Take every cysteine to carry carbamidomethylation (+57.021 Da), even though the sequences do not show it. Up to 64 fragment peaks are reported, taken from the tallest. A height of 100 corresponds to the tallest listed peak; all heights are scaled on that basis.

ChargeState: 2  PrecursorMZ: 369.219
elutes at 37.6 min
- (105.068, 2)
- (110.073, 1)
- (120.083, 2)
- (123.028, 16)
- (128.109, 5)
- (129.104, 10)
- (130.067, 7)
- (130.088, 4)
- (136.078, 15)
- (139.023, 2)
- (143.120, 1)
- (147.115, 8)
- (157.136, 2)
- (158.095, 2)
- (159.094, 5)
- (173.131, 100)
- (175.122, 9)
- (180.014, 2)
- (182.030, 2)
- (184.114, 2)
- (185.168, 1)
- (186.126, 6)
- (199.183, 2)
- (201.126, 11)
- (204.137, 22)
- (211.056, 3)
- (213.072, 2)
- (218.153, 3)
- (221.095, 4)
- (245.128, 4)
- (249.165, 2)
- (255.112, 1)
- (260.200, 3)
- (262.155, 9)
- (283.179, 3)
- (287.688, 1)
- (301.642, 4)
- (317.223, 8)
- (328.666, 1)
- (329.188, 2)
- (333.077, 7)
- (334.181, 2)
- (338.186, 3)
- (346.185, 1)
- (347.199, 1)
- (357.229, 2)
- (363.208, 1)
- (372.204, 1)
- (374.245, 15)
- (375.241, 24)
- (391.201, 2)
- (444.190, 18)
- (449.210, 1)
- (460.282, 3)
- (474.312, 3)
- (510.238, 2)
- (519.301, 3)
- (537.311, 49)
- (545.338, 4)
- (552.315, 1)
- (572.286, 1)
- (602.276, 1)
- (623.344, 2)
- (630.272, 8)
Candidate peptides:
#1 SIYGLGK 95%
#2 SIYGIGK 5%
Mods: none | Calculated mass: 736.4119 Da | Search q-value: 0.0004 | Precursor neutral mass: 736.423 Da | Residues the ladder does not order: S1-I2
Fragment annotation (first sequence): 129.10 -> y1-H2O, 130.09 -> y1-NH3, 136.08 -> imm Y, 147.12 -> y1, 173.13 -> a2, 186.13 -> y2-H2O, 201.13 -> b2, 204.14 -> y2, 221.10 -> int YG, 317.22 -> y3, 334.18 -> int IYG, 346.19 -> b3-H2O, 374.25 -> y4, 391.20 -> int YGLG, 537.31 -> y5

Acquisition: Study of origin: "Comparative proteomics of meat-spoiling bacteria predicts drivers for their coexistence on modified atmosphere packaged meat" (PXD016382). Sample details: material: bacterial cells; medium: meat simulation medium; time: exponential growth phase. Proteolytic enzyme: trypsin. Peptides were fragmented with HCD and the spectra were recorded on Q Exactive HF-X.